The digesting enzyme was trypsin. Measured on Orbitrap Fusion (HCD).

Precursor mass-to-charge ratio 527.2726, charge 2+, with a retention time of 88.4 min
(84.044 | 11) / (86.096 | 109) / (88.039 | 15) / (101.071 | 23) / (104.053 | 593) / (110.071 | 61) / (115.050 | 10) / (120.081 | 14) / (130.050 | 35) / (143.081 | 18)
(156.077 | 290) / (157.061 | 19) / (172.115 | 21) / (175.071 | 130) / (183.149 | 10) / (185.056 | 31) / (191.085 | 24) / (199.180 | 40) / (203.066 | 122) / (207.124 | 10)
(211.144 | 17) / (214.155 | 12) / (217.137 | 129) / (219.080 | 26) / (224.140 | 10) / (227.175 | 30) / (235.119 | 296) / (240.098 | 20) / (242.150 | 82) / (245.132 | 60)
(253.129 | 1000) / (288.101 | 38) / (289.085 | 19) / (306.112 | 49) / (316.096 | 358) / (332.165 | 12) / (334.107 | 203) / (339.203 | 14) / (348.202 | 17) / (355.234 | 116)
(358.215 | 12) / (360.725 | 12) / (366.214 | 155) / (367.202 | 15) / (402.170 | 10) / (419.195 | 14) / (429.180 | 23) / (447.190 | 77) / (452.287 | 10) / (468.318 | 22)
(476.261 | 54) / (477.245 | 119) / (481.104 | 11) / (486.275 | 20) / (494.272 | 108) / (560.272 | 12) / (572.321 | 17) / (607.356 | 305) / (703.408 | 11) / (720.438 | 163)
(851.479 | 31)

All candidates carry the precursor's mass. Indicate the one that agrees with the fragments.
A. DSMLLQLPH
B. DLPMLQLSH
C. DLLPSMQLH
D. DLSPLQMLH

A, peptide DSMLLQLPH.

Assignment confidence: secure, 99%
Peak annotations: y2+ (253.129), immonium M (104.053), b3-H2O+ (316.096), y5+ (607.356), y2-H2O+ (235.119), y1+ (156.077), b3+ (334.107), y6+ (720.438), y3+ (366.214), a2+ (175.071), internal ML-CO (217.137), b2+ (203.066), y4-NH3+ (477.245), internal LLQ (355.234), immonium L/I (86.096), y4+ (494.272), internal LQ (242.150), b4+ (447.190), immonium H (110.071), internal ML (245.132), y4-H2O+ (476.261), a3+ (306.112), internal LL-CO (199.180), y7+ (851.479), b2-H2O+ (185.056), internal LL (227.175), internal SM (219.080), internal SM-CO (191.085), immonium Q (101.071), b4-H2O+ (429.180), internal LLQL (468.318), internal MLLQ (486.275), y3-H2O+ (348.202), internal LP (211.144), a1+ (88.039), internal QLP (339.203), a4+ (419.195), internal MLL (358.215), y6++ (360.725), internal LQ-CO (214.155), internal SML (332.165), b5+ (560.272), immonium Q-NH3 (84.044), y6-NH3+ (703.408), internal LP-CO (183.149), internal LQLP (452.287)